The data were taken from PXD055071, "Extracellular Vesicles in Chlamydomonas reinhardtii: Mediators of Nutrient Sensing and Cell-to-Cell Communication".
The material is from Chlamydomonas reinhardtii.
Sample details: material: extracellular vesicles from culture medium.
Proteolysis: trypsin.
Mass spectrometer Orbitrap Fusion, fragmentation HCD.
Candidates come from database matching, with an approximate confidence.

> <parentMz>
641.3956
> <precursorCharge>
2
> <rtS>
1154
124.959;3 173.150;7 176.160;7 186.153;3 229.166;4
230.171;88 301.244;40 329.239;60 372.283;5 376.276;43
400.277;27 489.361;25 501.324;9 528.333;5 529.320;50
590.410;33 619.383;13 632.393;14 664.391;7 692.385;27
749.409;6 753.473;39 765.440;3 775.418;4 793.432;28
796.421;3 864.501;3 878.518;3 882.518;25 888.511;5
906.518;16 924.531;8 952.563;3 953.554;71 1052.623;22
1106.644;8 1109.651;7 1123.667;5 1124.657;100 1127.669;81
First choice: [+229.1629]-VAEYTLK[+229.1629]
Probability correct: 0.99
Not ruled out: none close
Mods: a TMT 6/10/11-plex tag on the N-terminus and a TMT 6/10/11-plex tag on K7
Formula: C54[13C]8H102N10[15N]2O16
Backbone bonds with an ion: 6 of 6
Protein match: Fructose-bisphosphate aldolase 1, chloroplastic (ALDCHL, Q42690)
Taxon: Chlamydomonas reinhardtii
Precursor neutral mass: 1280.777 Da
Peak identities:
| m/z | ion |
|---|---|
| 230.17 | tag ion |
| 301.24 | a1 |
| 329.24 | b1 |
| 372.28 | a2 |
| 376.28 | y1 |
| 400.28 | b2 |
| 489.36 | y2 |
| 501.32 | a3 |
| 529.32 | b3 |
| 590.41 | y3 |
| 632.39 | prec-H2O²⁺ |
| 664.39 | a4 |
| 692.39 | b4 |
| 753.47 | y4 |
| 765.44 | a5 |
| 775.42 | b5-H2O |
| 793.43 | b5 |
| 864.50 | y5-H2O |
| 878.52 | a6 |
| 882.52 | y5 |
| 888.51 | b6-H2O |
| 906.52 | b6 |
| 953.55 | y6 |